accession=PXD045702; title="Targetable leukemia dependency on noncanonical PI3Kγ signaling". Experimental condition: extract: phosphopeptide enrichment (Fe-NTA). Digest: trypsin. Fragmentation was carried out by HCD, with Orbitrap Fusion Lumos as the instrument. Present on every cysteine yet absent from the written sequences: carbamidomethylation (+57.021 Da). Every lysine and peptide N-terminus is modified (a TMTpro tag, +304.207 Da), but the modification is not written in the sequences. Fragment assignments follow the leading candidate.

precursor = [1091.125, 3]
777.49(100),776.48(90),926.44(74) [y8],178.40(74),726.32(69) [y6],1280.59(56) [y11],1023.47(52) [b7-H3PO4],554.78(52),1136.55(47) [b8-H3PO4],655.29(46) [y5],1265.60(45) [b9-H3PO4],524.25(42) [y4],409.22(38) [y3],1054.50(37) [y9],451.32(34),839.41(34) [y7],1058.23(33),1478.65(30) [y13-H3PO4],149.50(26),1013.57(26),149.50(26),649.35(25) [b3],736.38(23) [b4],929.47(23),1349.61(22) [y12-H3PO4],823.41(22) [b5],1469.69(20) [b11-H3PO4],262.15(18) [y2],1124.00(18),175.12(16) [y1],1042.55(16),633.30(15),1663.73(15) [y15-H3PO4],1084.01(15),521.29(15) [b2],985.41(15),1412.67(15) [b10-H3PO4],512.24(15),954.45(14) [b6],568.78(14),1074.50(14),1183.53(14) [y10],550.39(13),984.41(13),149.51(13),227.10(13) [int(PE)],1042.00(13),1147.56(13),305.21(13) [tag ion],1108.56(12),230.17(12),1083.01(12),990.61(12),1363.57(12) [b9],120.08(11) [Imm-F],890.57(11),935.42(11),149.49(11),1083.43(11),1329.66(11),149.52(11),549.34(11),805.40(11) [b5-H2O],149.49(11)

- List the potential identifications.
  SEQSSMS(ph)IEFGQES(ph)PEQSLAMDFSR [near certain, 99%]

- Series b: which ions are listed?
  b2, b3, b4, b5, b6 and b9.